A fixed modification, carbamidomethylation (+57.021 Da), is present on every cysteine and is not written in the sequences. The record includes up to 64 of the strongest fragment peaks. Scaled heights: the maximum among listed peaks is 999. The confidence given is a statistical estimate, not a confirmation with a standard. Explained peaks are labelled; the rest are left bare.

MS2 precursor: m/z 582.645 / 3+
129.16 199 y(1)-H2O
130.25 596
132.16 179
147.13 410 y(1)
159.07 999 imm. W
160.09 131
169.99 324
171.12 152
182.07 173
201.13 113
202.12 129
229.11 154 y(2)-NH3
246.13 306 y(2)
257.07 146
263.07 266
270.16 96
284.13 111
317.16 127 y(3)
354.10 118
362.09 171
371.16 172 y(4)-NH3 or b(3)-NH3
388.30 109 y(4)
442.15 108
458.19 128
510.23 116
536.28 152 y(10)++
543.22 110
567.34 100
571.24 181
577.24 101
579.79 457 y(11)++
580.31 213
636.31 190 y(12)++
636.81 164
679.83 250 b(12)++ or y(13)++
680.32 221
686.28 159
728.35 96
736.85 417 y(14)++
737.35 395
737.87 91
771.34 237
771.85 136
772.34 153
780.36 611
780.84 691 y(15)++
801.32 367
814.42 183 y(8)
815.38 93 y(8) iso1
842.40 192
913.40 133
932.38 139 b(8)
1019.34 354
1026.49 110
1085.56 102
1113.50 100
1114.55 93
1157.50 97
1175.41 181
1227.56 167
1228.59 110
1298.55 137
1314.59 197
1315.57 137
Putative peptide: WSNSLSTRPSLEAAVK
Estimated confidence: 0.99
Also possible: none
Modifications: none
Theoretical neutral mass: 1744.9108 Da
Source protein: FIST C-domain domain-containing protein (Tery_3390, Q10Z33)
Location: 3-18

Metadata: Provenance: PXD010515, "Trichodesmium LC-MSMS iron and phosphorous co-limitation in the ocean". Source organism: Trichodesmium erythraeum IMS101. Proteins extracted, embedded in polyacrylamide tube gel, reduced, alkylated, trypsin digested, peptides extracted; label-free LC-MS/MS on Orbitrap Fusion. Sample conditions: strain: IMS101. The protein sample was treated with trypsin for digestion. Mass spectrometer: Orbitrap Fusion. Fragment m/z values are accurate only to about 0.5.